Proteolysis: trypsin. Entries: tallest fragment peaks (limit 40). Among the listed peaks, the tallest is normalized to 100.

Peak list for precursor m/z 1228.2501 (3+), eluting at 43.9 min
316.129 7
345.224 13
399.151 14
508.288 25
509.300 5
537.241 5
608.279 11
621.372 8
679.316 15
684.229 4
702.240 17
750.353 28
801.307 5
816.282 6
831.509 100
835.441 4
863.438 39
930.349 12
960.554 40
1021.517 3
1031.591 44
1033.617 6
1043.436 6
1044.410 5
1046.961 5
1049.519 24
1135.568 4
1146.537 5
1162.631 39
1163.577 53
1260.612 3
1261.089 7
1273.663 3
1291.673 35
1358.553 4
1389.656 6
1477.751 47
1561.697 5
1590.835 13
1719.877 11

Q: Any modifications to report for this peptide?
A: No, none.

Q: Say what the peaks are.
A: y(3) (345.224), y(4) (508.288), y(5) (621.372), y(7) (831.509), y(8) (960.554), y(9) (1031.591), y(10) (1162.631), y(11) (1291.673), y(12) (1477.751), y(13) (1590.835), y(14) (1719.877), b(5) (537.241), b(6) (608.279), b(7) (679.316), b(8) (750.353), b(9) (863.438), b(10) (1049.519), b(12) (1260.612), b(13) (1389.656), b(15) (1561.697), b(20)^2 (1046.961), y(11)-H2O (1273.663), b(11)-NH3 (1146.537), a(9) (835.441), a(10) (1021.517), int WE (316.129), int PEGD (399.151)

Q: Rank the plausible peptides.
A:
1. DGLNHAAAIWNPEGDMGDVEIWEMAEPLLYLGR, 0.99

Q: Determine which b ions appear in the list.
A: b5, b6, b7, b8, b9, b10, b12, b13, b15 and b20.

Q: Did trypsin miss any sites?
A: It has none.

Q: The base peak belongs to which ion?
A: m/z 831.509 is y(7): the last 7 residues (PLLYLGR), charge 1+.

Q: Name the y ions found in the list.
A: y3, y4, y5, y7, y8, y9, y10, y11, y12, y13 and y14.